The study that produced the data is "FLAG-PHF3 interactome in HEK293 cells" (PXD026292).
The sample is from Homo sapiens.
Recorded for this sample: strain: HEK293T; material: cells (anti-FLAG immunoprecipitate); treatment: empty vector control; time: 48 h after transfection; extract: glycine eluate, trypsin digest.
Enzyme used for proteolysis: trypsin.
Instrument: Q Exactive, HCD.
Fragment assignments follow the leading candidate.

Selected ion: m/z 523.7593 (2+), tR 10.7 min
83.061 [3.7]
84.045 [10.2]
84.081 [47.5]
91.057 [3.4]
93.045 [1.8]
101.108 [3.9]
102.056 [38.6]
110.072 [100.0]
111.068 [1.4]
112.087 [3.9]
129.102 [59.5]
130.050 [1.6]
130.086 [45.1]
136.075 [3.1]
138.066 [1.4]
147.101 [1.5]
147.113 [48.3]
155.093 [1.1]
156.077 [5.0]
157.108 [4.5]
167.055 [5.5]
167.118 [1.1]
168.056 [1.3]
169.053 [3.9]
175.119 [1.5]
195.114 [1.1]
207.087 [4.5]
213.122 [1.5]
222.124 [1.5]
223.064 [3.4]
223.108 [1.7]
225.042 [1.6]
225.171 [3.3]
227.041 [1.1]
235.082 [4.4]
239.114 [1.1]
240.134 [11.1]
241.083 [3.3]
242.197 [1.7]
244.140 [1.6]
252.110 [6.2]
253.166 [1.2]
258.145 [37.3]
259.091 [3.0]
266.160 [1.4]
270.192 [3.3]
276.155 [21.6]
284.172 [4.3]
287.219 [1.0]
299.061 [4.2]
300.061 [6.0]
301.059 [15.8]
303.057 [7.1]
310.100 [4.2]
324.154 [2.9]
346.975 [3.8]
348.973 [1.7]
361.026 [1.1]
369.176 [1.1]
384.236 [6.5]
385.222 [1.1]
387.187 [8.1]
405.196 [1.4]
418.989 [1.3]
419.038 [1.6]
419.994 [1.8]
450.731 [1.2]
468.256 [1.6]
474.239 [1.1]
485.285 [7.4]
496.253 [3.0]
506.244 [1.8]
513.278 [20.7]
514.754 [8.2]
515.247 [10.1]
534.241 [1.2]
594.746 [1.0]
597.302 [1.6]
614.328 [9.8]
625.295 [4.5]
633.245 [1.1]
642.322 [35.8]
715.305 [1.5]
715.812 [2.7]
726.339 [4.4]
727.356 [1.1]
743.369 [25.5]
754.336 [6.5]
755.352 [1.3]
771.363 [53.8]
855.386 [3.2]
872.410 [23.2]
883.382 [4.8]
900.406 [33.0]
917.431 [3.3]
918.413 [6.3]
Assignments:
147.113 → y1+ +K
276.155 → y2+ +E
405.196 → y3+ +E
534.241 → y4+ +E
270.192 → b2+ +RI
384.236 → b3+ +N
513.278 → b4+ +E
642.322 → b5+ +E
771.363 → b6+ +E
900.406 → b7+ +E
129.102 → y1-H2O+
130.086 → y1-NH3+
258.145 → y2-H2O+
387.187 → y3-H2O+
253.166 → b2-NH3+
496.253 → b4-NH3+
625.295 → b5-NH3+
754.336 → b6-NH3+
883.382 → b7-NH3+
242.197 → a2+
485.285 → a4+
614.328 → a5+
743.369 → a6+
872.410 → a7+
514.754 → parent-H2O++
515.247 → parent-NH3++
241.083 → int. EE-H2O
259.091 → int. EE
84.045 → imm. E-H2O
84.081 → imm. K-NH3
101.108 → imm. K
102.056 → imm. E
112.087 → imm. R-NH3
Ranked matches:
- RINEEEEK | almost certain, 99%
PTMs: none
Chemical formula: C42H71N13O18
Matched intensity: 68%
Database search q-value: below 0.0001
Protein's organism: Homo sapiens
Observed mass: 1045.504 Da